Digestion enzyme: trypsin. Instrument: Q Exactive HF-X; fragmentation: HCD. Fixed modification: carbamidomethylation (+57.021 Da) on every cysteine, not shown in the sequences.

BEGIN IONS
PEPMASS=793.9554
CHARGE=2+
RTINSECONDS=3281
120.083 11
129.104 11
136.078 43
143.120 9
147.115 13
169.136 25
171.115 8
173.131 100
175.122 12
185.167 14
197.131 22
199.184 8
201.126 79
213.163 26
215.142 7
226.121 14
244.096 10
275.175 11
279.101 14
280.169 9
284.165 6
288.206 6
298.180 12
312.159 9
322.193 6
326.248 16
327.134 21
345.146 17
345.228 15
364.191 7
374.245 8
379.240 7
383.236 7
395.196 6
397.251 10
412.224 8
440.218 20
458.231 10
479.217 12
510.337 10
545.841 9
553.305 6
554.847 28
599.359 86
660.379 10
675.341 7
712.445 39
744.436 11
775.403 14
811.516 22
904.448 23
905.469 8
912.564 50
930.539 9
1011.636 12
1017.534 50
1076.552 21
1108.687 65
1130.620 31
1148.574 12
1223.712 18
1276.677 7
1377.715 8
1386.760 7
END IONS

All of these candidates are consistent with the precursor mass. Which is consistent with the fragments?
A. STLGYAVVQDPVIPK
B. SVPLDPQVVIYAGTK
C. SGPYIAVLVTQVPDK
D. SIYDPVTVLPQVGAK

Best fit: D
Matched b and y ions stand at 1 for A, 3 for B, 1 for C and 15 for D.

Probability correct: 99%
Peak labels: 173.13 -> a2 | 599.36 -> y6 | 201.13 -> b2 | 1108.69 -> y11 | 912.56 -> y9 | 136.08 -> imm. Y | 712.45 -> y7 | 554.85 -> y11²⁺ | 213.16 -> int. VL | 169.14 -> int. PV-CO | 811.52 -> y8 | 197.13 -> int. PV | 1223.71 -> y12 | 279.10 -> int. YD | 185.17 -> int. VL-CO | 226.12 -> int. PQ | 147.12 -> y1 | 1011.64 -> y10 | 298.18 -> int. PVT | 479.22 -> b4 | 275.18 -> y3 | 129.10 -> y1-H2O | 397.25 -> int. PVTV | 510.34 -> int. PVTVL | 280.17 -> int. PVT-H2O | 545.84 -> y11-H2O²⁺ | 312.16 -> int. DPV | 374.25 -> y4 | 364.19 -> b3 | 675.34 -> b6